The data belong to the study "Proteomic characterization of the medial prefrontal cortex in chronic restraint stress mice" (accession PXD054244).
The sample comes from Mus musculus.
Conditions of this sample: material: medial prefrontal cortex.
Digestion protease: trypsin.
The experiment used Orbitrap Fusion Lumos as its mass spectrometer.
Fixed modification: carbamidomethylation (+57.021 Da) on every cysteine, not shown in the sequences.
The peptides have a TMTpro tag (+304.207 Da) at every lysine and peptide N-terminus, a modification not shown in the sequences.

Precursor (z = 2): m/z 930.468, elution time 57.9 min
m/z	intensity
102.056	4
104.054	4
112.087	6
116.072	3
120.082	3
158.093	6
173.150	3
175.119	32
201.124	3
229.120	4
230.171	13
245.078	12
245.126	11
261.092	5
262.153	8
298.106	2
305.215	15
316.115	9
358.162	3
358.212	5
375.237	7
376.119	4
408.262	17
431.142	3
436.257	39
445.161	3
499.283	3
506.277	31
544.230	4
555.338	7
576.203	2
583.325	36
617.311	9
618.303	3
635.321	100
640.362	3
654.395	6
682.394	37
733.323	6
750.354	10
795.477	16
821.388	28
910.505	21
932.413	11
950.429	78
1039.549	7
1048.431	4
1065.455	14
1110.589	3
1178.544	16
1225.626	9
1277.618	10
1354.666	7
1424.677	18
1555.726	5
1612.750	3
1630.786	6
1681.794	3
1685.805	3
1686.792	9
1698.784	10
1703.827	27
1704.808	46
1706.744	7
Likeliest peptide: MFVLDEADEMLSR
How sure: 0.99
Monoisotopic mass: 1858.9130 Da | Explained intensity: 80% | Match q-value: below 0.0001 | Precursor neutral mass: 1858.921 Da | Residues whose order the peaks leave open: none
Marked peaks: {"175.119": "y1", "262.153": "y2", "375.237": "y3", "506.277": "y4", "635.321": "y5", "750.354": "y6", "821.388": "y7", "950.429": "y8", "1065.455": "y9", "1178.544": "y10", "1277.618": "y11", "1424.677": "y12", "436.257": "b1", "583.325": "b2", "682.394": "b3", "795.477": "b4", "910.505": "b5", "1039.549": "b6", "1110.589": "b7", "1354.666": "b9", "1685.805": "b12", "158.093": "y1-NH3", "245.126": "y2-NH3", "358.212": "y3-NH3", "617.311": "y5-H2O", "733.323": "y6-NH3", "932.413": "y8-H2O", "1048.431": "y9-NH3", "408.262": "a1", "654.395": "a3", "201.124": "int. LS", "229.120": "int. LD", "245.078": "int. DE", "261.092": "int. EM", "298.106": "int. DEA-H2O", "316.115": "int. DEA", "358.162": "int. LDE", "376.119": "int. DEM", "431.142": "int. DEAD", "445.161": "int. EADE", "102.056": "immonium E", "104.054": "immonium M", "112.087": "immonium R-NH3", "120.082": "immonium F", "305.215": "tag ion"}